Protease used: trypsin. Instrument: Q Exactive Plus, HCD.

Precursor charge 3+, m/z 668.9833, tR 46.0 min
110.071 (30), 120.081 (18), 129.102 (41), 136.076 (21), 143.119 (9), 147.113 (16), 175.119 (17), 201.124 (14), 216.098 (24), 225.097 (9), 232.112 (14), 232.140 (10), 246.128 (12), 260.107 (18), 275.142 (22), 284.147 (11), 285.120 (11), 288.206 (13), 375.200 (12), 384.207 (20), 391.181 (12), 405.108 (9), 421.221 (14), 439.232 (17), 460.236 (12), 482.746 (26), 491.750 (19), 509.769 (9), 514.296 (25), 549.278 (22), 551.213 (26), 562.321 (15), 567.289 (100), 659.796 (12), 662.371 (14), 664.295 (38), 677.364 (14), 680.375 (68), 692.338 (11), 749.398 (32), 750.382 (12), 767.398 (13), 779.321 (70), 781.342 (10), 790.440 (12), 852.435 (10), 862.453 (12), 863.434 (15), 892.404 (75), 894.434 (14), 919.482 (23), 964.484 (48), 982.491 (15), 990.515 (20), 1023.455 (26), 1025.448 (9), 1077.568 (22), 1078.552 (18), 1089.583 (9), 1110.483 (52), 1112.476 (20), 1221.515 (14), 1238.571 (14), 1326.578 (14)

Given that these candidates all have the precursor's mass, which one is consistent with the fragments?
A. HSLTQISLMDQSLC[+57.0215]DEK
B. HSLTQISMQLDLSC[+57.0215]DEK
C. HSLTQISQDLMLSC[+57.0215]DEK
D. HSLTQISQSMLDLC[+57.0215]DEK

Chosen: D (HSLTQISQSMLDLC[+57.0215]DEK). Compare the matched b and y ions: 11 for A, 10 for B, 11 for C and 17 for D.

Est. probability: 99%
Marked peaks: {"y1": 147.113, "y3": 391.181, "y4": 551.213, "y5": 664.295, "y6": 779.321, "y7": 892.404, "y8": 1023.455, "y9": 1110.483, "b2": 225.097, "b4": 439.232, "b5": 567.289, "b5 2+": 284.147, "b6": 680.375, "b7": 767.398, "b7 2+": 384.207, "b9": 982.491, "b9 2+": 491.750, "y1-H2O": 129.102, "y10-NH3": 1221.515, "b4-H2O": 421.221, "b5-H2O": 549.278, "b5-H2O 2+": 275.142, "b6-H2O": 662.371, "b7-H2O": 749.398, "b7-NH3": 750.382, "b7-H2O 2+": 375.200, "b9-H2O": 964.484, "b9-H2O 2+": 482.746, "int. SL": 201.124, "int. SQ": 216.098, "int. C[+57.0215]DE": 405.108, "H immonium": 110.071}